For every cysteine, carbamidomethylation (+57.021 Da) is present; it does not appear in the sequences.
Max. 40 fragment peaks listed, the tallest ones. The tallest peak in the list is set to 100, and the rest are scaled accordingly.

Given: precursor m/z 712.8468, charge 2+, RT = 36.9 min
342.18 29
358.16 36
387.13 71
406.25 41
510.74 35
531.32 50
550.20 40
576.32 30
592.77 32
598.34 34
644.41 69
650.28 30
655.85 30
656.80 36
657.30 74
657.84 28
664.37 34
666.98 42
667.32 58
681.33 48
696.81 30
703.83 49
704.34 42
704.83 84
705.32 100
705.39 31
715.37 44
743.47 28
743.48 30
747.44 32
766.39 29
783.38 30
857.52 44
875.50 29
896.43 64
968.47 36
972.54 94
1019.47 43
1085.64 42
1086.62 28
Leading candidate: MIANVMLAYENR [about even, 60%]; alternatively LEDVANTPFDFR isolated at M+1 [less likely, 15%]
More than one sequence is compatible with the scan.
Ions assigned (top candidate):
* 704.34 = precursor-NH3^2+
* 896.43 = y7

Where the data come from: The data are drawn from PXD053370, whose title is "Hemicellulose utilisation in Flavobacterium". The sample originates from Flavobacterium sp. F52. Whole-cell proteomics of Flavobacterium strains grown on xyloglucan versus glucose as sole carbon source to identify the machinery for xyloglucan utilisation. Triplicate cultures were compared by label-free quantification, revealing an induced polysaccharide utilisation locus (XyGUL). Experimental condition: strain: DSM2064 (UW101); material: whole cells; medium: minimal A medium with glucose. The digestion used trypsin. The mass spectrometer used for acquisition was Orbitrap Fusion.